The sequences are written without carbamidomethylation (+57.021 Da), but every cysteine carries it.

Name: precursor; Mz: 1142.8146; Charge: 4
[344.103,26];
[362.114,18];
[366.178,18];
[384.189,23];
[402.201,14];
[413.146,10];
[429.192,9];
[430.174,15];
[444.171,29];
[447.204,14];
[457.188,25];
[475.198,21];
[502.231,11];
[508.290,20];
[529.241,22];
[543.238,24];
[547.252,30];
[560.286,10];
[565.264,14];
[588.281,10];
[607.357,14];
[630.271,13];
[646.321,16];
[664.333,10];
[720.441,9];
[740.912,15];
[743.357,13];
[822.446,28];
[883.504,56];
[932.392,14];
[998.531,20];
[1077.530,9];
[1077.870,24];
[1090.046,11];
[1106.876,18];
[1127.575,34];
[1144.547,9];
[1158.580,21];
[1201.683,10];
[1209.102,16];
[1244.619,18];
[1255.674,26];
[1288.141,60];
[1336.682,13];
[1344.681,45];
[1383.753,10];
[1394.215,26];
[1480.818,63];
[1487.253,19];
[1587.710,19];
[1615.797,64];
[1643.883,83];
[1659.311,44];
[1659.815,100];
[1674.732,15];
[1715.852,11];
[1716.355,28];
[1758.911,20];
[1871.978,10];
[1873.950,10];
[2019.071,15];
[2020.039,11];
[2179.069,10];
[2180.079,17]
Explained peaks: y4 (508.290), y5 +V (607.357), y6 +I (720.441), y7 +Y (883.504), y8 +D (998.531), y9 +E (1127.575), y10 +K (1255.674), y12 +PK (1480.818), y12^2 (740.912), y13 +Y (1643.883), y13^2 (822.446), y14 +D (1758.911), y15 +I (1871.978), y16 +F (2019.071), y17^2 +C (1090.046), y18^2 +H (1158.580), y19^2 +T (1209.102), y20^2 +A (1244.619), y21^2 +S (1288.141), y22^2 +I (1344.681), y23^2 +V (1394.215), y24^2 +W (1487.253), y26^2 +PC (1615.797), y26^3 (1077.530), y27^2 +S (1659.311), y28^2 +I (1715.852), b5 (402.201), b6 +Y (565.264), b7 +V (664.333), b5-H2O (384.189), b6-H2O (547.252), b7-H2O (646.321), int CGGS (362.114), int PCW (444.171), int PCWV (543.238), int PCWVIS (743.357), y26^3+i (1077.870), y27^2+i (1659.815), y28^2+i (1716.355)
Candidates:
#1 GGSVTYVCGGSLISPCWVISATHCFIDYPKKEDYIVYLGR 0.99
Modifications: only the fixed ones | Molecular formula: C207H311N51O60S3 | Explained intensity: 75% | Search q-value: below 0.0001 | Protein: Urokinase-type plasminogen activator (PLAU, P00749) | Measured neutral mass: 4567.229 Da

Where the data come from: The sample analysed here came from Homo sapiens. Cleaved with trypsin. MS instrument: Q Exactive HF.